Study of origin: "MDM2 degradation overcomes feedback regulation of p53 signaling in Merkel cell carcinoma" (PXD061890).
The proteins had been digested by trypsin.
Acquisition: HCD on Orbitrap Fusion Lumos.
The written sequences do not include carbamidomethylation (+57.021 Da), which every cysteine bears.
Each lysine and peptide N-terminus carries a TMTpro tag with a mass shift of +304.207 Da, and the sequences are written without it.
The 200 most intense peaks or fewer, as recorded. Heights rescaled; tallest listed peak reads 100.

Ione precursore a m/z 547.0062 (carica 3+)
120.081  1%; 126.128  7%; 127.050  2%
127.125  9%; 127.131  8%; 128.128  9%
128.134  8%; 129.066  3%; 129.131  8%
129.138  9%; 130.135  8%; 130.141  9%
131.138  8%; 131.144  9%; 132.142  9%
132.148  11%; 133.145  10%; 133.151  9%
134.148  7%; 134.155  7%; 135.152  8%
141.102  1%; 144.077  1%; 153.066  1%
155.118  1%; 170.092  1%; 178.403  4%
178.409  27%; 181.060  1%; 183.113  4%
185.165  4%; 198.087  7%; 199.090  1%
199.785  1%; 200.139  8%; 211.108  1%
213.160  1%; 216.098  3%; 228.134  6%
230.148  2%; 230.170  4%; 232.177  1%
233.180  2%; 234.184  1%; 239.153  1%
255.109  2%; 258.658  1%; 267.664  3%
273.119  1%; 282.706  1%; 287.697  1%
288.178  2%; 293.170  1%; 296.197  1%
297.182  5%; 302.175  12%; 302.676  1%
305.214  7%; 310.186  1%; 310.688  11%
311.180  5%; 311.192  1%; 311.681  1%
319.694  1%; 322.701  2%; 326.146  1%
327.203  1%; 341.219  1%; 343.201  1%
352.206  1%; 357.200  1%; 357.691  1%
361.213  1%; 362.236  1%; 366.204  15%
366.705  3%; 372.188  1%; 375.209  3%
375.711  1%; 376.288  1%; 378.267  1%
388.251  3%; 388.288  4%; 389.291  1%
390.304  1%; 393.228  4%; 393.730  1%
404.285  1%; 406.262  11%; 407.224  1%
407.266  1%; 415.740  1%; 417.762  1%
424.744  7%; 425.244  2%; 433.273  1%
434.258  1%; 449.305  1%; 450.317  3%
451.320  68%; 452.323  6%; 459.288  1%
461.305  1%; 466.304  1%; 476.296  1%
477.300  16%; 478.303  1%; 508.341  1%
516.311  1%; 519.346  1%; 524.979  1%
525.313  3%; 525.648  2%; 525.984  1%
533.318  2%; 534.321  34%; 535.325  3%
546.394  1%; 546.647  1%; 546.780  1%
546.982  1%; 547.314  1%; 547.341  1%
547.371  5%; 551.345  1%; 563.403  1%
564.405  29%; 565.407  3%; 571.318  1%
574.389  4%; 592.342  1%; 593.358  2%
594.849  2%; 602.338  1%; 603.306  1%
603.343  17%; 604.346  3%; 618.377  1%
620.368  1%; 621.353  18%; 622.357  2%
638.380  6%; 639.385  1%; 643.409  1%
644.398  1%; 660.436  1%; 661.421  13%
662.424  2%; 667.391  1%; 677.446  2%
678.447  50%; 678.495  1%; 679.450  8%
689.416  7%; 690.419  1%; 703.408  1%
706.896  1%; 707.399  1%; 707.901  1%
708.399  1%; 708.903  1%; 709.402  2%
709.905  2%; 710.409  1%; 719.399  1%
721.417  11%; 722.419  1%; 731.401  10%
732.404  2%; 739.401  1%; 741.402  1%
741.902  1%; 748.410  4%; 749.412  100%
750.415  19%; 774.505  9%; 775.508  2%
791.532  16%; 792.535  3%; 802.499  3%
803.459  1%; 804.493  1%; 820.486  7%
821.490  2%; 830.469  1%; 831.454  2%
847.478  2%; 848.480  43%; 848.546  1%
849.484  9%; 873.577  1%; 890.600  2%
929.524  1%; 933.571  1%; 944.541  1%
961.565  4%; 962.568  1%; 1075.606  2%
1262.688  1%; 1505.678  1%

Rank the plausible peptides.
1) TAGSQVINLK [99%]

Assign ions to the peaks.
451.320: y1 | 564.405: y2 | 282.706: y2++ | 678.447: y3 | 791.532: y4 | 890.600: y5 | 406.262: b1 | 477.300: b2 | 534.321: b3 | 621.353: b4 | 749.412: b5 | 848.480: b6 | 961.565: b7 | 1075.606: b8 | 546.394: y2-H2O | 660.436: y3-H2O | 661.421: y3-NH3 | 774.505: y4-NH3 | 873.577: y5-NH3 | 459.288: b2-H2O | 516.311: b3-H2O | 603.343: b4-H2O | 731.401: b5-H2O | 830.469: b6-H2O | 831.454: b6-NH3 | 944.541: b7-NH3 | 378.267: a1 | 449.305: a2 | 593.358: a4 | 721.417: a5 | 820.486: a6 | 933.571: a7 | 129.066: int. AG | 185.165: int. VI-CO | 198.087: int. SQ-H2O | 200.139: int. QV-CO | 213.160: int. VI | 216.098: int. SQ | 228.134: int. QV | 255.109: int. GSQ-H2O | 273.119: int. GSQ | 327.203: int. VIN | 341.219: int. QVI | 372.188: int. GSQV | 305.214: whole tag | 126.128: reporter | 127.125: reporter | 127.131: reporter | 128.128: reporter | 128.134: reporter | 129.131: reporter | 129.138: reporter | 130.135: reporter | 130.141: reporter | 131.138: reporter | 131.144: reporter | 132.142: reporter | 132.148: reporter | 133.145: reporter | 133.151: reporter | 134.148: reporter | 134.155: reporter | 135.152: reporter | 199.090: int. SQ-H2O iso1 | 407.266: b1 iso1 | 452.323: y1 iso1 | 478.303: b2 iso1 | 535.325: b3 iso1 | 565.407: y2 iso1 | 604.346: b4-H2O iso1 | 622.357: b4 iso1 | 662.424: y3-NH3 iso1 | 679.450: y3 iso1 | 722.419: a5 iso1 | 732.404: b5-H2O iso1 | 750.415: b5 iso1 | 775.508: y4-NH3 iso1 | 792.535: y4 iso1 | 821.490: a6 iso1 | 849.484: b6 iso1 | 962.568: b7 iso1

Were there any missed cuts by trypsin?
It has none.